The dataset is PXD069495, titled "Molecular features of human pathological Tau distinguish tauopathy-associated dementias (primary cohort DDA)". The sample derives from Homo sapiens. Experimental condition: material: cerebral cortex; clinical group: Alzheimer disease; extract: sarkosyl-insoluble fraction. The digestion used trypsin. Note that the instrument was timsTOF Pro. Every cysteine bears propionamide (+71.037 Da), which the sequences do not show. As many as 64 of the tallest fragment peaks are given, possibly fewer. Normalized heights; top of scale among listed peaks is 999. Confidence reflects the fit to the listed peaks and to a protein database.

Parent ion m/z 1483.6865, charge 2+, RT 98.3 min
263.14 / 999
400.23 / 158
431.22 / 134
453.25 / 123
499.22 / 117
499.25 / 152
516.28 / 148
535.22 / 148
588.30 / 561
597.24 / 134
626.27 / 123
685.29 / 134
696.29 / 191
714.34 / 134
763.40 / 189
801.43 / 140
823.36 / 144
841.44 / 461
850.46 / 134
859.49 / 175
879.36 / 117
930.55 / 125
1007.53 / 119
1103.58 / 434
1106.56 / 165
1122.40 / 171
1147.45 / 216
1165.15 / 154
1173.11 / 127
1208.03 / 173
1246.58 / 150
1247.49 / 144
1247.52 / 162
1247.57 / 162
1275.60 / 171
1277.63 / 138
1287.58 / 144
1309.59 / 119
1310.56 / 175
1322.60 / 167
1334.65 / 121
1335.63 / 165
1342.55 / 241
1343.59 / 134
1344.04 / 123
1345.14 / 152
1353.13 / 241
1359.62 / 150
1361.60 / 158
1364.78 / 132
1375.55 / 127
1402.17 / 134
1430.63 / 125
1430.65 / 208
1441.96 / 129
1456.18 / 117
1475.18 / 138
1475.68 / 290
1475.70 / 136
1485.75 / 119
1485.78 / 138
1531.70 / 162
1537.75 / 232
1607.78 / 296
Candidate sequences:
* FDFQGTCNYVLATTGCPGVSTQGLTPF [fairly confident, 90%]
Formula: C132H196N32O42S2
Monoisotopic mass: 2965.3626 Da
Bond coverage: 10 of 26
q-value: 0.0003
From protein: IgGFc-binding protein (FCGBP, Q9Y6R7)
Taxon: Homo sapiens
Termini: one end was not made by the enzyme
Matched peaks: 263.14 is y2 +PF; 763.40 is y7; 1103.58 is y11; 1277.63 is y12 +C; 1334.65 is y13 +G; 1607.78 is y16 +ATT; 696.29 is b6; 1147.45 is b9 +CNY; 1359.62 is b11 +VL; 1430.63 is b12 +A; 1531.70 is b13 +T; 516.28 is y5-H2O; 1475.18 is prec-NH3²⁺; 1475.68 is prec-NH3²⁺ iso1